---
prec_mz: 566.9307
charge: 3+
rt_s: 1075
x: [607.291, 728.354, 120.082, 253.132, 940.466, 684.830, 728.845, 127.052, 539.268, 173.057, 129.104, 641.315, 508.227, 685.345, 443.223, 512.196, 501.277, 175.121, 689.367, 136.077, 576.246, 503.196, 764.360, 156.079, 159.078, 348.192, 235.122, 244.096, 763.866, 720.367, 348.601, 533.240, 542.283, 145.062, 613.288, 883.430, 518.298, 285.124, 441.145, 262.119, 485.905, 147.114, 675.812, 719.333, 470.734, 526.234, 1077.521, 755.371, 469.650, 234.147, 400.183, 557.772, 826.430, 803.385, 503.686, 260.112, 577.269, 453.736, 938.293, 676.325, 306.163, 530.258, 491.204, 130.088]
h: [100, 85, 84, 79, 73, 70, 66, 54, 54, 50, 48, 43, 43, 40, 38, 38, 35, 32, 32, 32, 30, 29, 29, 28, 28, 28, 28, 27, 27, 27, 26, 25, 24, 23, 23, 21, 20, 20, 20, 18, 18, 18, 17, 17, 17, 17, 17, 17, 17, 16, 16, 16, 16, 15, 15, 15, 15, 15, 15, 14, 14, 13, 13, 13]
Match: GDASSGFHGGHFVHMR, 99%
Modifications: none
Mass error: +13.0 ppm
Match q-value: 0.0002
From protein: Heterogeneous nuclear ribonucleoprotein H3 (HNRNPH3, P31942)
Species: Homo sapiens
Peptide ends: one end was not made by the enzyme
Order not shown by the fragments: G1-D2, G6-F7, F12-V13
Fragment annotation: 120.08 is imm. F, 145.06 is a2, 173.06 is b2, 175.12 is y1, 244.10 is b3, 306.16 is y2, 443.22 is y3, 470.73 is y8^2+, 539.27 is y9^2+, 641.32 is y11^2+, 676.33 is y12-NH3^2+, 684.83 is y12^2+, 689.37 is y5, 719.33 is y13-H2O^2+, 728.35 is y13^2+, 763.87 is y14^2+, 826.43 is y6, 883.43 is y7, 940.47 is y8, 1077.52 is y9

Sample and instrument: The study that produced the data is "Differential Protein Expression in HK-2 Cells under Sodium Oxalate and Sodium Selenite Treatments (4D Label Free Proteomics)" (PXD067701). Taxon: Homo sapiens. Experimental condition: strain: HK-2; material: cells. Peptides were produced with trypsin as the protease. Mass spectrometer: Q Exactive. Fragmentation method: HCD.